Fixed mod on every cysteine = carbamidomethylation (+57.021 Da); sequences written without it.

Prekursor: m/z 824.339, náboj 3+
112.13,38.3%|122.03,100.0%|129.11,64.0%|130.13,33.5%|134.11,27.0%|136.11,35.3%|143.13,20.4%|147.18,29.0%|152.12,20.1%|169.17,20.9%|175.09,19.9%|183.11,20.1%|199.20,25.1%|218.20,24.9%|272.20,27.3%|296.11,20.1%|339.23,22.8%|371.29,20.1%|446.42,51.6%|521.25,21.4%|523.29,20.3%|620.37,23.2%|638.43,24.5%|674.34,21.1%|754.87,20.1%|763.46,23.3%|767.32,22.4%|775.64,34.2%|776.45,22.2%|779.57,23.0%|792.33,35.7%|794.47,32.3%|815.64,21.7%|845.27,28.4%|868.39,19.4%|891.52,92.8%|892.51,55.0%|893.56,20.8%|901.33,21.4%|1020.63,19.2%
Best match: unassigned
Measured neutral mass: 2469.995 Da

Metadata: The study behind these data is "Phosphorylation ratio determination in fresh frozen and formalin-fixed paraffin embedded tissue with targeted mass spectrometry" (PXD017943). Organism of origin: Homo sapiens. The sample: material: formalin-fixed paraffin-embedded brain tissue; clinical group: normal brain. Instrument used: Orbitrap Fusion Lumos. Expect fragment mass errors of up to 0.5 m/z.